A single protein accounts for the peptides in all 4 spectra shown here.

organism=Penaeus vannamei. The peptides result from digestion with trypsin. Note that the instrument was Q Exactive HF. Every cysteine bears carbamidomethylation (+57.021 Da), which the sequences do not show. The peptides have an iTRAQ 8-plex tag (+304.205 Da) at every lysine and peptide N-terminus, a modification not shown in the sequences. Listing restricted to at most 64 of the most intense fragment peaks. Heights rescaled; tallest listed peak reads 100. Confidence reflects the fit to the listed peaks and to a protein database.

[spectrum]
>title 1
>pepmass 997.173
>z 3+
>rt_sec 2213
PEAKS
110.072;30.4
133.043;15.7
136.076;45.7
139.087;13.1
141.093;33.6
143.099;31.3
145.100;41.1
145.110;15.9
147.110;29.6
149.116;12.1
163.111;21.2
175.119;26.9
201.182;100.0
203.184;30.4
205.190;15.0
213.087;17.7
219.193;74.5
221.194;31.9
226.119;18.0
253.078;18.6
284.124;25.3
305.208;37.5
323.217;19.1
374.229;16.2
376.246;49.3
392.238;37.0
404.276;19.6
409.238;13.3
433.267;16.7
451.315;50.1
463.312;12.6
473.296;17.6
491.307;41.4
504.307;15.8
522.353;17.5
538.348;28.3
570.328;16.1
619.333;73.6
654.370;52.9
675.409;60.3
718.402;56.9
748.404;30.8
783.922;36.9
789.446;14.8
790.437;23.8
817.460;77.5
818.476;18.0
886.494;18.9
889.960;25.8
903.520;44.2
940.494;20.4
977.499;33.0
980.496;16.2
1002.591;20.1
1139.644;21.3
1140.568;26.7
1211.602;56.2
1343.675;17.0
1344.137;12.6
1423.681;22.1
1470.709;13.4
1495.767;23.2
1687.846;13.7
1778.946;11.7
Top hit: AGADVVCYAPDAPQMHVIDHSK
Match probability: 99%
Fragment annotation:
| m/z | ion |
|---|---|
| 451.315 | y1 |
| 538.348 | y2 |
| 675.409 | y3 |
| 790.437 | y4 |
| 903.520 | y5 |
| 1002.591 | y6 |
| 1139.644 | y7 |
| 570.328 | y7++ |
| 748.404 | y10++ |
| 783.922 | y11++ |
| 889.960 | y13++ |
| 376.246 | b1 |
| 433.267 | b2 |
| 504.307 | b3 |
| 619.333 | b4 |
| 718.402 | b5 |
| 817.460 | b6 |
| 977.499 | b7 |
| 1140.568 | b8 |
| 1211.602 | b9 |
| 1423.681 | b11 |
| 886.494 | y5-NH3 |
| 213.087 | internal-PD |
| 226.119 | internal-PQ |
| 284.124 | internal-APD |
| 110.072 | imm. H |
| 133.043 | imm. C(cam) |
| 136.076 | imm. Y |

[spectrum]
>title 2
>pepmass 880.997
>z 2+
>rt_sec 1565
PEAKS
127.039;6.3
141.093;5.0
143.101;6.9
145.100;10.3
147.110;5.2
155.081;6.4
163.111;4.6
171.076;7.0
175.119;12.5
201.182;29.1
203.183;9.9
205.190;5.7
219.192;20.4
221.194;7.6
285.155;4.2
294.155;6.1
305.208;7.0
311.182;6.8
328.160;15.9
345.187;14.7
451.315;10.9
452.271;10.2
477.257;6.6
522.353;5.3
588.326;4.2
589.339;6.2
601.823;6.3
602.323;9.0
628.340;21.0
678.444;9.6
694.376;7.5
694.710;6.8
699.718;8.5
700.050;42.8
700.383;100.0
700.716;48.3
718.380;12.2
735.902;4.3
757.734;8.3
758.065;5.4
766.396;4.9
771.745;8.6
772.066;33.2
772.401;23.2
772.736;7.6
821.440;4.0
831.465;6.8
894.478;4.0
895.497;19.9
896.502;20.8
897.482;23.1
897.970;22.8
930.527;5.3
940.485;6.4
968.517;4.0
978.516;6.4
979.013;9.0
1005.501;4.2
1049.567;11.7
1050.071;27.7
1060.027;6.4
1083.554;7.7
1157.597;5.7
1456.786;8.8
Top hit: FHEIHDGVAK
Match probability: 99%
Fragment annotation:
| m/z | ion |
|---|---|
| 451.315 | y1 |
| 522.353 | y2 |
| 678.444 | y4 |
| 930.527 | y6 |
| 589.339 | b2 |
| 718.380 | b3 |
| 831.465 | b4 |
| 968.517 | b5 |
| 1083.554 | b6 |

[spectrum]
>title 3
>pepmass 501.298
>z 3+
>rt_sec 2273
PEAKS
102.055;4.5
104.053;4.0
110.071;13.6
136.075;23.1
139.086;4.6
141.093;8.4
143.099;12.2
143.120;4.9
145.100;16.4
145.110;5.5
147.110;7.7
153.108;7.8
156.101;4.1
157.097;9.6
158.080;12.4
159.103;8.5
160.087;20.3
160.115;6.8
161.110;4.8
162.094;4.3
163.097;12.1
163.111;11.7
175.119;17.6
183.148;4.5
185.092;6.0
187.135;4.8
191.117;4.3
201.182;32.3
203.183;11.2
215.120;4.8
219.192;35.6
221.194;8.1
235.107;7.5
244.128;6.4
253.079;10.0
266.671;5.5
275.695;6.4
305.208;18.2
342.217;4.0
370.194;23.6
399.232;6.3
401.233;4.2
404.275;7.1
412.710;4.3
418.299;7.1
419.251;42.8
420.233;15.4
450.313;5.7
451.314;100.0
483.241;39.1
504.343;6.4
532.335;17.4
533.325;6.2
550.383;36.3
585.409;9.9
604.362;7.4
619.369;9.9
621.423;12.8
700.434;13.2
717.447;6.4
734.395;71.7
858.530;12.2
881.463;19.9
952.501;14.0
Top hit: NLSDFAVK
Match probability: 99%
Fragment annotation:
| m/z | ion |
|---|---|
| 451.314 | y1 |
| 550.383 | y2 |
| 275.695 | y2++ |
| 621.423 | y3 |
| 419.251 | b1 |
| 532.335 | b2 |
| 619.369 | b3 |
| 734.395 | b4 |
| 881.463 | b5 |
| 952.501 | b6 |
| 504.343 | a2 |
| 305.208 | whole tag |

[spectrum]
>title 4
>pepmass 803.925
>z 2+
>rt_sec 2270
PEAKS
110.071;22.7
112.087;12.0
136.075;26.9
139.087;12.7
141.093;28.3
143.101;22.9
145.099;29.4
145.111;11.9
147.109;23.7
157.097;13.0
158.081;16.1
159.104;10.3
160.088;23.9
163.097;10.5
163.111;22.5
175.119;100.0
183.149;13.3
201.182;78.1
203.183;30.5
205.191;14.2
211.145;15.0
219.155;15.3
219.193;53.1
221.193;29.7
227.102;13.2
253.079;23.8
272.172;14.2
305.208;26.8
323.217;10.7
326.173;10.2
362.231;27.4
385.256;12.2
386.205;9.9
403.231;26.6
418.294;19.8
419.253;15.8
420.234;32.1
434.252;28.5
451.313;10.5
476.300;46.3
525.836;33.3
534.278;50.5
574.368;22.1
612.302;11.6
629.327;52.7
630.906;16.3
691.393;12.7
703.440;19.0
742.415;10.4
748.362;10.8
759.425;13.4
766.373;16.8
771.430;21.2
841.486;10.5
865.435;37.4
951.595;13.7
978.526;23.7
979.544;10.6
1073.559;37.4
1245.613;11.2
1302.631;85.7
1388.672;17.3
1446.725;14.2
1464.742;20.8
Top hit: GGDMTVIPEVER
Match probability: 99%
Fragment annotation:
| m/z | ion |
|---|---|
| 175.119 | y1 |
| 403.231 | y3 |
| 629.327 | y5 |
| 742.415 | y6 |
| 841.486 | y7 |
| 1073.559 | y9 |
| 1245.613 | y11 |
| 362.231 | b1 |
| 419.253 | b2 |
| 534.278 | b3 |
| 766.373 | b5 |
| 865.435 | b6 |
| 978.526 | b7 |
| 386.205 | y3-NH3 |
| 612.302 | y5-NH3 |
| 748.362 | b5-H2O |
| 326.173 | internal-PEV |
| 112.087 | imm. R-NH3 |

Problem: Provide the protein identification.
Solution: ES1-like protein, mitochondrial (C7M84_000193, A0A423TX84).

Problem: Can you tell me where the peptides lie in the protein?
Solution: AGADVVCYAPDAPQMHVIDHSK (56-77), NLSDFAVK (125-132), GGDMTVIPEVER (133-144), FHEIHDGVAK (233-242).

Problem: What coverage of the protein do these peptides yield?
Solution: In residues: 52 of 253, or 21%.